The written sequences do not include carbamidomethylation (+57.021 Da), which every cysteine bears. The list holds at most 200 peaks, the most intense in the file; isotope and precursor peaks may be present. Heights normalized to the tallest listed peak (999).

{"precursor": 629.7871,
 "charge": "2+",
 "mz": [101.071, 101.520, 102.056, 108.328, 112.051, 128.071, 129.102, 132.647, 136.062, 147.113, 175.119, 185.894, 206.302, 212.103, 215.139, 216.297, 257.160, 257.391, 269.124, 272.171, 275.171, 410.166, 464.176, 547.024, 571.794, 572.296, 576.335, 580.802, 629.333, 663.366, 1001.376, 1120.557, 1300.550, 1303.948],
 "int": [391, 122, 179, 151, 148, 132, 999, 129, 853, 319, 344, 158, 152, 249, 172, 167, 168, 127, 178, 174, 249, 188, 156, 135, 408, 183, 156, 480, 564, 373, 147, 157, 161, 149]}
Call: QTQS(+79.97)ASSTLQK
ID confidence: tentative, 55%
Also possible: QT(+79.97)QSASSTLQK - doubtful, 35%
Localization is not certain.
Taxon: Homo sapiens | Observed mass: 1257.560 Da
Peak labels for the first candidate: 101.071 -> a(1); 129.102 -> y(1)-H2O; 147.113 -> y(1); 212.103 -> b(2)-H2O; 257.160 -> y(2)-H2O; 275.171 -> y(2); 576.335 -> y(5); 580.802 -> prec-H3PO4(2+); 663.366 -> y(6)

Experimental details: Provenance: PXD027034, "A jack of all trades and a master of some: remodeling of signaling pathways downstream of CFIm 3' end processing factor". The sample material stems from Homo sapiens. Recorded for this sample: material: cultured cells (cell line). Instrument used: Q Exactive HF.